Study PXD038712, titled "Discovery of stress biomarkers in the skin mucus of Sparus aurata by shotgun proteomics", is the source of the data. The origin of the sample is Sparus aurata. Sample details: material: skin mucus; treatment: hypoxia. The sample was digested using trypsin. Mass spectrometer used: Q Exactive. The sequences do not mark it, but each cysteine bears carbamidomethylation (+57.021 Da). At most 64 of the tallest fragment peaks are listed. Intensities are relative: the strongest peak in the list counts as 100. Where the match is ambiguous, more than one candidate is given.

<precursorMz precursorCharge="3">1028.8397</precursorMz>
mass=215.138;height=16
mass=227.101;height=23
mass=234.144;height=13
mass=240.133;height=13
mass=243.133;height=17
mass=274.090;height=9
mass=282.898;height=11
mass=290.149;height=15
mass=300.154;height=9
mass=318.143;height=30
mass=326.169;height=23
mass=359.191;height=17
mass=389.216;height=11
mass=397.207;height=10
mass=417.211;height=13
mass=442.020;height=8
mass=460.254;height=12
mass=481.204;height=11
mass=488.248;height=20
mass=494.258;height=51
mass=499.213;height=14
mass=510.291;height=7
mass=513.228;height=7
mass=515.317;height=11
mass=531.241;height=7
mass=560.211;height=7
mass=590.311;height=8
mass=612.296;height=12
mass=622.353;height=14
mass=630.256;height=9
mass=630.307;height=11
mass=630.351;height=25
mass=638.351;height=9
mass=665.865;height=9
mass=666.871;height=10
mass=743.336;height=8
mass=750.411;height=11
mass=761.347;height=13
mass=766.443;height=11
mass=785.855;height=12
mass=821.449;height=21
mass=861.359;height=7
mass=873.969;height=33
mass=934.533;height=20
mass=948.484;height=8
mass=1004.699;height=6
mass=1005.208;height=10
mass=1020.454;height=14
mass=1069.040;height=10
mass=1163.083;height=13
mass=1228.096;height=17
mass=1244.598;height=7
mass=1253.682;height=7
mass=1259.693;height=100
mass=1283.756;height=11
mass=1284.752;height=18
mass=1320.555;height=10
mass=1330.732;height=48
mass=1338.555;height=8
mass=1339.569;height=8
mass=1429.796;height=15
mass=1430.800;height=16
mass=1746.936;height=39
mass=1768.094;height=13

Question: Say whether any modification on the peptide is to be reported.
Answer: No modifications to list.

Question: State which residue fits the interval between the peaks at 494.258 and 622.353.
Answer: Measured gap 128.095 versus residue mass 128.095: a match to lysine (K).

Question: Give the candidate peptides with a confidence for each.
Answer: IEGSGSVMSTACGTPGYVAPEVLAQKPYSK
Estimated confidence: high
Close rivals: none

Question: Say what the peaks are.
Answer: a2 215.138 | int. PE 227.101 | y2 234.144 | b2 243.133 | b3 300.154 | int. PGY 318.143 | int. PEV 326.169 | int. KPY 389.216 | y3 397.207 | int. PGYV 417.211 | int. PGYVA 488.248 | y4 494.258 | int. PEVLA 510.291 | b6-18 513.228 | b6 531.241 | b7-18 612.296 | y5 622.353 | b7 630.307 | y11^2+ 630.351 | int. PEVLAQ 638.351 | y12^2+ 665.865 | b8-18 743.336 | y6 750.411 | b8 761.347 | y7 821.449 | y16^2+ 873.969 | y8 934.533 | b11 1020.454 | y23^2+ 1228.096 | y11 1259.693 | b14-18 1320.555 | y12 1330.732 | b14 1338.555 | b14 13C 1339.569 | y13 1429.796 | y13 13C 1430.800 | y16 1746.936